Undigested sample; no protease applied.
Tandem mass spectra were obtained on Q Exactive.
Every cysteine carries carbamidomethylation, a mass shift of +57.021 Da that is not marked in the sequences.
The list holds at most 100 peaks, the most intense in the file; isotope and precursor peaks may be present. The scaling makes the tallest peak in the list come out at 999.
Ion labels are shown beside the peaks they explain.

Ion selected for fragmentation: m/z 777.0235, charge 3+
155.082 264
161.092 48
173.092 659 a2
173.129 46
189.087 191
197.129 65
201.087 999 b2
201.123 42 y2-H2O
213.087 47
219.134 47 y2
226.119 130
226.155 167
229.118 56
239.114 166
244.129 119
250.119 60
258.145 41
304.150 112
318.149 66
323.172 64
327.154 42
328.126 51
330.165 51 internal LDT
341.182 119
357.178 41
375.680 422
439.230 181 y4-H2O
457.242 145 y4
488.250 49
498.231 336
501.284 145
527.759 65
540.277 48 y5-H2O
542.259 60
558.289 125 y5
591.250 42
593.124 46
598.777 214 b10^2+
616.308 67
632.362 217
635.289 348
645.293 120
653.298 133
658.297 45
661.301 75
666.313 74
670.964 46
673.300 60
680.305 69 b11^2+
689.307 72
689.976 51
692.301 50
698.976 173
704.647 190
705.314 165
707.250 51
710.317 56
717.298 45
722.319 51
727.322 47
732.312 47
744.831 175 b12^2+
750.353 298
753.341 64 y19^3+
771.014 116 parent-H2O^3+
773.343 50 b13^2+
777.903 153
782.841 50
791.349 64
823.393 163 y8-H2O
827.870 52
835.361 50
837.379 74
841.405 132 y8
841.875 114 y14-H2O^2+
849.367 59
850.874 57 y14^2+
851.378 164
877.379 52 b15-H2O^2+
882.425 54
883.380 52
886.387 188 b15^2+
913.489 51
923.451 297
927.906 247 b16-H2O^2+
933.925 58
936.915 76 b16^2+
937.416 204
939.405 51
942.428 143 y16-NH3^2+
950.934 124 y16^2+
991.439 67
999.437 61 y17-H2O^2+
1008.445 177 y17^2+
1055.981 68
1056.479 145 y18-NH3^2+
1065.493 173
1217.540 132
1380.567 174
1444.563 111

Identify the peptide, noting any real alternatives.
AELDTVCRHNYEGPETHTSL, 99%